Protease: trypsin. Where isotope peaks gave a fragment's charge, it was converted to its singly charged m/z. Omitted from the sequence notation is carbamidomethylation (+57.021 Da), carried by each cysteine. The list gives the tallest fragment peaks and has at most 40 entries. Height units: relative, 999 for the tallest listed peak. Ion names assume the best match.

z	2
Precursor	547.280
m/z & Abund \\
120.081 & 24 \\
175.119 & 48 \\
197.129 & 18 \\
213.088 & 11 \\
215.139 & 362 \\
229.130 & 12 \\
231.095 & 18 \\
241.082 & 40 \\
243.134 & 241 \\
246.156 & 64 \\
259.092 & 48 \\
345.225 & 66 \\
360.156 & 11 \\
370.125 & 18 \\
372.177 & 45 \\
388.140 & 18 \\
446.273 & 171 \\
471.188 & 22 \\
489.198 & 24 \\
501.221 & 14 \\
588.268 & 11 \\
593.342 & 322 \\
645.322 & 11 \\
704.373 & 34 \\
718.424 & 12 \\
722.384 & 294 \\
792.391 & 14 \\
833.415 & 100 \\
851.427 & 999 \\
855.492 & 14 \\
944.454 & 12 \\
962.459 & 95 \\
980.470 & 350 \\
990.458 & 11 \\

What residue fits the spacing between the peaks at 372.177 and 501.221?
Taking the difference yields 129.044, in agreement with glutamate (E), residue mass 129.043.

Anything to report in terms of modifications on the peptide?
The answer is no.

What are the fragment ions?
y1 +R 175.119, y2 +A 246.156, y3 +V 345.225, y4 +T 446.273, y5 +F 593.342, y6 +E 722.384, y7 +E 851.427, y8 +E 980.470, b2 +LE 243.134, b3 +E 372.177, b4 +E 501.221, y2-17 229.130, y6-18 704.373, y7-18 833.415, y8-18 962.459, a2 215.139, int. EE-18 241.082, int. EE 259.092, imm F 120.081

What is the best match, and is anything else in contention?
* LEEEFTVAR (0.99)

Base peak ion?
Ion y7 is the peak at m/z 851.427: the last 7 residues (EEFTVAR), charge 1+.

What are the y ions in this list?
y1, y2, y3, y4, y5, y6, y7 and y8.

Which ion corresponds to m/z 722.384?
The peak at m/z 722.384 is the ion y6, which here means the last 6 residues (EFTVAR), charge 1+.